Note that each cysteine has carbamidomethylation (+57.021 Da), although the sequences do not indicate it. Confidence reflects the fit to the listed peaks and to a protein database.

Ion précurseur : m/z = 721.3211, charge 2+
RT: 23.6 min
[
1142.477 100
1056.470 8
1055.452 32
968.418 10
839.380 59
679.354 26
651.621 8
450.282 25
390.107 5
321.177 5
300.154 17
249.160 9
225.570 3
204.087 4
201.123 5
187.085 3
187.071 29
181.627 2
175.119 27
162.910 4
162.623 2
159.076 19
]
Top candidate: DAISSECGGDFKR
Confidence in the match: possible, 50%
Next best: DALSSECGGDFKR, possible, 50%
The sequence fits with Ile and with Leu.
Observed mass: 1440.628 Da
Peak labels for the leading candidate:
1142.477 y10
839.380 y7
1055.452 y9
187.071 b2
175.119 y1
679.354 y6
450.282 y3
159.076 a2
300.154 b3
968.418 y8
201.123 internal IS
390.107 internal CGGD

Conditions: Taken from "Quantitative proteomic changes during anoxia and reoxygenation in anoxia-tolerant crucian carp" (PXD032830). Conditions of this sample: organism: Carassius carassius. Peptides were generated by digestion with trypsin. Measured on Q Exactive.